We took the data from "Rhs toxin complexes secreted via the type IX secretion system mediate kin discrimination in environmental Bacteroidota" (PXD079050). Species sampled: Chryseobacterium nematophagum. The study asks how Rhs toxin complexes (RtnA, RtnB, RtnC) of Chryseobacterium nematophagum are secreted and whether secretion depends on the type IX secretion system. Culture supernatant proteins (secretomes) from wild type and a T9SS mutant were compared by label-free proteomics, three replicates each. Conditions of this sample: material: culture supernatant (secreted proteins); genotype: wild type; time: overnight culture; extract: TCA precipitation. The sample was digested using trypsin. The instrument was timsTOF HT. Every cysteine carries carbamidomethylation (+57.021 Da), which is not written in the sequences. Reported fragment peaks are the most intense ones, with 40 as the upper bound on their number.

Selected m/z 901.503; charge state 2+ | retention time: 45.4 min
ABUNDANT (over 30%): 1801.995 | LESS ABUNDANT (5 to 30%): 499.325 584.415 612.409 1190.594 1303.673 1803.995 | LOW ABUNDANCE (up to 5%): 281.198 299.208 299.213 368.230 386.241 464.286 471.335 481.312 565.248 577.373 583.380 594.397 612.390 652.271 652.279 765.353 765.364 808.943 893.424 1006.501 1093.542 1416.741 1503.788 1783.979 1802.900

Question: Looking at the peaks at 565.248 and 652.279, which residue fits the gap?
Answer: The two peaks differ by 87.031; this matches serine (S), residue mass 87.032.

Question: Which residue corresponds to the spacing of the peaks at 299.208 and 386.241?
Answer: Peak-to-peak difference 87.033; matches serine (S), residue mass 87.032.

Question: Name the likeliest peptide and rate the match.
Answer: GKISILPSLQLSQ[Deamidated]DSSK
Probability: 95%

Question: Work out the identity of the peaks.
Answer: 281.198 = b(3)-H2O+ | 299.208 = b(3)+ | 368.230 = b(4)-H2O+ | 386.241 = b(4)+ | 481.312 = b(5)-H2O+ | 499.325 = b(5)+ | 565.248 = y(5)+ | 584.415 = a(6)+ | 594.397 = b(6)-H2O+ | 612.409 = b(6)+ | 652.279 = y(6)+ | 765.364 = y(7)+ | 808.943 = y(15)++ | 893.424 = y(8)+ | 1006.501 = y(9)+ | 1093.542 = y(10)+ | 1190.594 = y(11)+ | 1303.673 = y(12)+ | 1503.788 = y(14)+ | 1801.995 = precursor+

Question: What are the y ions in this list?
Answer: y5, y6, y7, y8, y9, y10, y11, y12, y14 and y15.

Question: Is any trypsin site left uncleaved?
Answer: Total missed: 1 (after K2).

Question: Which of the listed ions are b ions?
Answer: b3, b4, b5 and b6.